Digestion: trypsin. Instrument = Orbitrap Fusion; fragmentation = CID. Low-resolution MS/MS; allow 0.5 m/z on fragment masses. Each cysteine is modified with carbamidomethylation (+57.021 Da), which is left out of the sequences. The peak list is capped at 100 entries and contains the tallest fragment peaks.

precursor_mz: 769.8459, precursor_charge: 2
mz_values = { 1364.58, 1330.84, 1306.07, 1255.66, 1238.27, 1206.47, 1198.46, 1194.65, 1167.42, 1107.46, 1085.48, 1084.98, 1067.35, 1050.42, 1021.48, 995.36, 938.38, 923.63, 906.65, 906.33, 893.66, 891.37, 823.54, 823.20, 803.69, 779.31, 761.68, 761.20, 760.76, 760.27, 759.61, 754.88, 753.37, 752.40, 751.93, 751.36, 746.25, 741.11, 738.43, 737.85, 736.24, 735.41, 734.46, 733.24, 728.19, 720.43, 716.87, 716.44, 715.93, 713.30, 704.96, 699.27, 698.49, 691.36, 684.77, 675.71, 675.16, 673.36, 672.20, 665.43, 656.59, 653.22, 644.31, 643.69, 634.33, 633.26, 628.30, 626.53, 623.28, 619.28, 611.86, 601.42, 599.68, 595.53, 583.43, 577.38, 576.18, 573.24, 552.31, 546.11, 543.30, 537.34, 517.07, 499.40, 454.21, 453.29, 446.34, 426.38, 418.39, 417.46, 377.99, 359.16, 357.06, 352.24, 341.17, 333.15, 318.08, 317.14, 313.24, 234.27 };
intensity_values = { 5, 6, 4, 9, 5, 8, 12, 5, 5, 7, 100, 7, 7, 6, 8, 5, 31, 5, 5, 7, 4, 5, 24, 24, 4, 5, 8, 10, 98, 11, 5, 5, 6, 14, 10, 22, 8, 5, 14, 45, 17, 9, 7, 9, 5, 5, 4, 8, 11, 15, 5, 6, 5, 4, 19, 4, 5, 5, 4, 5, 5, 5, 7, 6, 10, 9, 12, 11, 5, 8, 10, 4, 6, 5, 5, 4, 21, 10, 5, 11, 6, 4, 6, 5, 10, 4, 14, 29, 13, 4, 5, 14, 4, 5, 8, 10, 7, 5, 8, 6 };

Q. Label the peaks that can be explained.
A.
a4	313.24
b4	341.17
y3	418.39
a5	426.38
b5	454.21
a6	573.24
y5	576.18
b6-H2O	583.43
b6	601.42
y11^2	628.30
y12^2	684.77
y13^2	713.30
b7	716.44
y6	736.24
precursor-H2O^2	760.76
y7	823.54
y8	938.38
y9-H2O	1067.35
y9	1085.48
y10	1198.46
y11	1255.66
b13	1364.58

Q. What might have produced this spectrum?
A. {"LGLGIM(+15.99)DSCGTNER": 0.99}

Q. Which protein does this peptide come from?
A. Dynactin subunit 6 (AB1Y20_013688, A0AB34IHC6), residues 41 to 54.